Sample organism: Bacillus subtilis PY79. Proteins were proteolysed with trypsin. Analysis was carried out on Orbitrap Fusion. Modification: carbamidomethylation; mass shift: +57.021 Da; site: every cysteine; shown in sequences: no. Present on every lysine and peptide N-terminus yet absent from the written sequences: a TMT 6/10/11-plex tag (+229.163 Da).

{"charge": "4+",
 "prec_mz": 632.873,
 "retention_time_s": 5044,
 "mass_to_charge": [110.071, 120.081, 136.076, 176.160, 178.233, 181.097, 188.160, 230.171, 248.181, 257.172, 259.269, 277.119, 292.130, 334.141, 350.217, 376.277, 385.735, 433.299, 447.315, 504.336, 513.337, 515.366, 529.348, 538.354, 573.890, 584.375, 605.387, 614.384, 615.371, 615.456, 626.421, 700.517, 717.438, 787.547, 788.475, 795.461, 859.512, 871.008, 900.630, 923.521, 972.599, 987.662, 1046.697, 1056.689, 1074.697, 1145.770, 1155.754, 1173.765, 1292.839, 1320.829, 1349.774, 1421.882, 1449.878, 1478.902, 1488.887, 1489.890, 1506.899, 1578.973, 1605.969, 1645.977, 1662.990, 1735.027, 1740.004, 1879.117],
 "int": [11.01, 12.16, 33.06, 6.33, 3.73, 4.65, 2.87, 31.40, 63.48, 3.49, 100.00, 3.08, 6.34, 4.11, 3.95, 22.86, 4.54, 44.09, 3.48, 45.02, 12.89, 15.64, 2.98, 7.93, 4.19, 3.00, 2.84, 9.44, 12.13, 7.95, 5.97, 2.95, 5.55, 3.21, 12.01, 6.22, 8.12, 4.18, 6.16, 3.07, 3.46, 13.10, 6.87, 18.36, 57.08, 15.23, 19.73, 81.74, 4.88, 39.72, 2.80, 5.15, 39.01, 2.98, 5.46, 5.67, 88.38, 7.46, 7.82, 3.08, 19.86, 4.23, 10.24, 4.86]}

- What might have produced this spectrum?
    KISLSSVFEGVGAYQAGK (very high)

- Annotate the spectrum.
  imm. F (120.081), imm. Y (136.076), cleaved tag (230.171), internal-FE (277.119), internal-YQ (292.130), internal-FEG (334.141), y1 (376.277), y2 (433.299), y3 (504.336), y4-H2O (614.384), y4-NH3 (615.371), b2 (700.517), b3 (787.547), y5 (795.461), b4 (900.630), y7 (923.521), b5 (987.662), a6 (1046.697), b6-H2O (1056.689), b6 (1074.697), a7 (1145.770), b7-H2O (1155.754), b7 (1173.765), a8 (1292.839), b8 (1320.829), a9 (1421.882), b9 (1449.878), a10 (1478.902), b10-H2O (1488.887), b10-H2O iso1 (1489.890), b10 (1506.899), b11 (1605.969), b12-NH3 (1645.977), b12 (1662.990)

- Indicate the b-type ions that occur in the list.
  b2, b3, b4, b5, b6, b7, b8, b9, b10, b11 and b12.